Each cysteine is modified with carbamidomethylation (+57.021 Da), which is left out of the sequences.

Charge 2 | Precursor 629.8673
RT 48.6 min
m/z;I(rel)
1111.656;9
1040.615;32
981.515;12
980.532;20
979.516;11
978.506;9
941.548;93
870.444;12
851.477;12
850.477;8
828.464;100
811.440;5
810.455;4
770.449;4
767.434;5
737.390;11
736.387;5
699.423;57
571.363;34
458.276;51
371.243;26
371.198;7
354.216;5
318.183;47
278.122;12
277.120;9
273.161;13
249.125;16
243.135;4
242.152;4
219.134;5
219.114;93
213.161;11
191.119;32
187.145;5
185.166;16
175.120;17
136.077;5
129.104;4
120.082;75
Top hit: FAVLEQLSPVR (0.99)
Formula: C58H95N15O16
Mass error: +9.5 ppm
Intensity explained: 80%
Bond coverage: 9 of 10
Source protein: WD repeat-containing protein WRAP73 (WRAP73, Q9P2S5)
Position in protein: 367-377
Protein's organism: Homo sapiens
Residues whose order the peaks leave open: P9-V10
Fragment ions:
* 175.120 = y1
* 371.243 = y3
* 458.276 = y4
* 571.363 = y5
* 699.423 = y6
* 828.464 = y7
* 941.548 = y8
* 1040.615 = y9
* 1111.656 = y10
* 219.114 = b2
* 318.183 = b3
* 354.216 = y3-17
* 810.455 = y7-18
* 811.440 = y7-17
* 191.119 = a2
* 185.166 = internal VL-28
* 213.161 = internal VL
* 242.152 = internal QL
* 243.135 = internal LE
* 371.198 = internal LEQ
* 120.082 = F immonium

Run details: organism=Homo sapiens. Note that fragmentation was by HCD.